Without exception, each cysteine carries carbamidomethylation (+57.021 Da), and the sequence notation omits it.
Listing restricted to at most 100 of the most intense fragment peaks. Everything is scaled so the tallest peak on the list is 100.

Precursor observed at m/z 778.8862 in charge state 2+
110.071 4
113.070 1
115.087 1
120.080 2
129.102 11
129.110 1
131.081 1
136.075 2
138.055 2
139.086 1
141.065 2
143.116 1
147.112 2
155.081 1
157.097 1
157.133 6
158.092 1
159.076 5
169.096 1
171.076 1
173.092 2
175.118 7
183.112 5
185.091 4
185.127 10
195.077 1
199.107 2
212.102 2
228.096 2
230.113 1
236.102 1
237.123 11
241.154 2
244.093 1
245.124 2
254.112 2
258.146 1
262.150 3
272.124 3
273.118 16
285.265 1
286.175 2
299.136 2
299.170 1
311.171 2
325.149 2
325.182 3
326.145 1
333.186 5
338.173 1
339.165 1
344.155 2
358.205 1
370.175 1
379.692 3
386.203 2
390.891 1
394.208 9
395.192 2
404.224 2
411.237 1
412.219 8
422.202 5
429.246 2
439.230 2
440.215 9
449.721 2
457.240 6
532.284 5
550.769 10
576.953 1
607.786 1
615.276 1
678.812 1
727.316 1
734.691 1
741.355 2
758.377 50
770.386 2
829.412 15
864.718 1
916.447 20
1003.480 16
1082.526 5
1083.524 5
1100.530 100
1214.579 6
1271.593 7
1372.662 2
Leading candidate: LATGNPSSAPEQAASR (confidence 0.99)
Mods: none
Bond coverage: 13 of 15
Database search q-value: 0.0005
Protein's organism: Phaeodactylum tricornutum
Fragment ions: 1100.530 -> y11; 758.377 -> y7; 916.447 -> y9; 1003.480 -> y10; 273.118 -> int. TGN; 829.412 -> y8; 550.769 -> y11 2+; 185.127 -> b2; 440.215 -> b5-NH3; 175.118 -> y1; 1271.593 -> y13; 1214.579 -> y12; 157.133 -> a2; 457.240 -> b5; 532.284 -> y5; 159.076 -> int. TG; 1083.524 -> y11-H2O M+1; 1082.526 -> y11-H2O; 333.186 -> y3; 185.091 -> int. PS; 325.182 -> b4-H2O; 262.150 -> y2; 272.124 -> int. PSS; 344.155 -> int. ATGN; 439.230 -> b5-H2O; 254.112 -> int. PSS-H2O; 173.092 -> int. AT; 245.124 -> y2-NH3; 286.175 -> b3; 299.136 -> int. NPS; 212.102 -> int. NP; 141.065 -> int. TG-H2O; 741.355 -> y7-NH3; 449.721 -> y9-H2O 2+; 429.246 -> a5; 404.224 -> y4; 157.097 -> int. PS-CO; 230.113 -> int. ATG; 607.786 -> y12 2+; 169.096 -> int. AP; 155.081 -> int. AT-H2O; 158.092 -> y1-NH3; 131.081 -> int. TG-CO

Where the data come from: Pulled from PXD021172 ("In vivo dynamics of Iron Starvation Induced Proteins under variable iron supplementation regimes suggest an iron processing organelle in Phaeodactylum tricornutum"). Derived from Phaeodactylum tricornutum. Conditions of this sample: material: cells. Proteins were proteolysed with trypsin. Spectra from Q Exactive Plus.